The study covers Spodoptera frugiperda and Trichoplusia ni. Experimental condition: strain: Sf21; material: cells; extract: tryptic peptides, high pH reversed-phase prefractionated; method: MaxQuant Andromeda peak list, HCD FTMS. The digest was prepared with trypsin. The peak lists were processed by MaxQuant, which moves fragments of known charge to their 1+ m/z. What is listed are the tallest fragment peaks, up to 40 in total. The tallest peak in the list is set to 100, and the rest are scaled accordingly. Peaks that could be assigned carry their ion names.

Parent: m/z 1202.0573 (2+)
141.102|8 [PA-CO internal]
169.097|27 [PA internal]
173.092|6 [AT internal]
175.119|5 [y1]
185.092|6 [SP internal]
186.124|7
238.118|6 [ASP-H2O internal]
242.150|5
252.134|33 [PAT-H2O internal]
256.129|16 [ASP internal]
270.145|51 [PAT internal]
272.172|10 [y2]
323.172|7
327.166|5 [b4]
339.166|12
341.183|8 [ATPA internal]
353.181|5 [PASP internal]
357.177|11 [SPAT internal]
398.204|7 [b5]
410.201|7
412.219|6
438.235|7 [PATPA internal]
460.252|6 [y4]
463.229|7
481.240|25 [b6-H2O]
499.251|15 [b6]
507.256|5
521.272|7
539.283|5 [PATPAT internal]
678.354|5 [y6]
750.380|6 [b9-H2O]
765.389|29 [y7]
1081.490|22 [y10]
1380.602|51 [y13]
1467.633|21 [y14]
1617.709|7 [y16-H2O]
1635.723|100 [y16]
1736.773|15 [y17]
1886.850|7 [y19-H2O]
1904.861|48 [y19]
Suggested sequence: AASPATPATPASPSDNSDSAFSTPR
Certainty: secure
Backbone bonds with an ion: 13 of 24
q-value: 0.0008